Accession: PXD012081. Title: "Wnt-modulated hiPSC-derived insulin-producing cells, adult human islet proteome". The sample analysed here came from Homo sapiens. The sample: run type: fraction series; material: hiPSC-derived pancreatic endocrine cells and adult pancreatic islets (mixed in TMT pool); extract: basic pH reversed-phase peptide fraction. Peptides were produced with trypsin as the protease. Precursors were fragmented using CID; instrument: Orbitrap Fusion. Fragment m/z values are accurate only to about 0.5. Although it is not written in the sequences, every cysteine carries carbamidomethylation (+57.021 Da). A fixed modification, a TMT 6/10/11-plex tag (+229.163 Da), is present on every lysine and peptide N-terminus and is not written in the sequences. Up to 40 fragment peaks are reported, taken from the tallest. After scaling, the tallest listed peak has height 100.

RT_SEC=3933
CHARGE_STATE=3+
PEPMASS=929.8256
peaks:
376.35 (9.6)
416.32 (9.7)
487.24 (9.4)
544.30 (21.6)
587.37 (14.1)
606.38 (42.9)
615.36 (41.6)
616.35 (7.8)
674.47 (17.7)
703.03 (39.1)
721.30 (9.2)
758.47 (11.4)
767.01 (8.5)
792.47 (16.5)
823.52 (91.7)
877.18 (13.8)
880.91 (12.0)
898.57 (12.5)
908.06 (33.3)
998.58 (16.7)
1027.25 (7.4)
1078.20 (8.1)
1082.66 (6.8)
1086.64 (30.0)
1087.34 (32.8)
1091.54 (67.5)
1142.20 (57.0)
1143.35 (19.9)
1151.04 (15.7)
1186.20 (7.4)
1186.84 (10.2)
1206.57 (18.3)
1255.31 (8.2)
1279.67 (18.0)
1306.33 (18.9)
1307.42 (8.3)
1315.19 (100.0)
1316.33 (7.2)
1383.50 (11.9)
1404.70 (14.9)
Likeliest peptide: GEAGAPGEEDIQGPTKADTEK
Confidence: 99%
Other possibilities: none
Formula: C110[13C]12H198N27[15N]3O43
Error: +0.3 ppm
Bond coverage: 15 of 20
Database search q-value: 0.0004
Protein match: Secretogranin-1 (CHGB, P05060)
Protein's organism: Homo sapiens
What each peak is: 376.35 -> y1; 416.32 -> b2; 487.24 -> b3; 544.30 -> b4; 587.37 -> a5; 606.38 -> y3; 615.36 -> b5; 616.35 -> b5 13C; 674.47 -> y8++; 703.03 -> y9++; 721.30 -> y4; 767.01 -> y10++; 792.47 -> y5; 823.52 -> y11++; 880.91 -> y12++; 898.57 -> b8; 998.58 -> b16++; 1027.25 -> b9; 1078.20 -> y16-H2O++; 1082.66 -> b18-H2O++; 1087.34 -> y16++; 1091.54 -> b18++; 1142.20 -> b19++; 1151.04 -> y18++; 1186.84 -> y19++; 1206.57 -> b20++; 1383.50 -> b12; 1404.70 -> y9